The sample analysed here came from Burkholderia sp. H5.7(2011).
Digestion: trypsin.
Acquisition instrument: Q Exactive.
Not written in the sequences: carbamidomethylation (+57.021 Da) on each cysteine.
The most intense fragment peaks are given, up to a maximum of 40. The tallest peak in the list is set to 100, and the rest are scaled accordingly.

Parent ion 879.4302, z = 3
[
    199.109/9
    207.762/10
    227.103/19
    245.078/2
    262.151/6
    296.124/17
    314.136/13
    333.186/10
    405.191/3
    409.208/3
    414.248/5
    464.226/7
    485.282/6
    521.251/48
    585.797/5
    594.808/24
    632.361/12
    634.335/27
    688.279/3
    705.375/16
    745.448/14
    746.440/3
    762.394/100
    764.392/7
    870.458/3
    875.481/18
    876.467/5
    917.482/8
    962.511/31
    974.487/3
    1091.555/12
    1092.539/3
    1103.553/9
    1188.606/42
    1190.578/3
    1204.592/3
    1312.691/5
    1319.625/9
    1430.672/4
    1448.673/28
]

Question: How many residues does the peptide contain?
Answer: A total of 25 residues.

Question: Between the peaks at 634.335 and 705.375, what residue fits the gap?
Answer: Gap of 71.040 observed, consistent with residue mass 71.037 for alanine (A).

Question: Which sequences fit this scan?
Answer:
  KVWAFLGDGETDEPESLGAIGMASR (near certain, 99%)

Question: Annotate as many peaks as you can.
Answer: 199.109 -> internal EP-CO; 227.103 -> internal EP; 245.078 -> internal DE; 262.151 -> y2; 296.124 -> internal PES-H2O; 314.136 -> internal PES; 333.186 -> y3; 405.191 -> internal WAF; 414.248 -> b3; 464.226 -> y4; 485.282 -> b4; 521.251 -> y5; 585.797 -> y12-H2O^2; 594.808 -> y12^2; 632.361 -> b5; 634.335 -> y6; 705.375 -> y7; 745.448 -> b6; 762.394 -> y8; 875.481 -> y9; 917.482 -> b8; 962.511 -> y10; 1091.555 -> y11; 1103.553 -> b10; 1188.606 -> y12; 1204.592 -> b11; 1319.625 -> b12; 1430.672 -> b13-H2O; 1448.673 -> b13

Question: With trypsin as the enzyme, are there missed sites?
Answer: 1: after K1.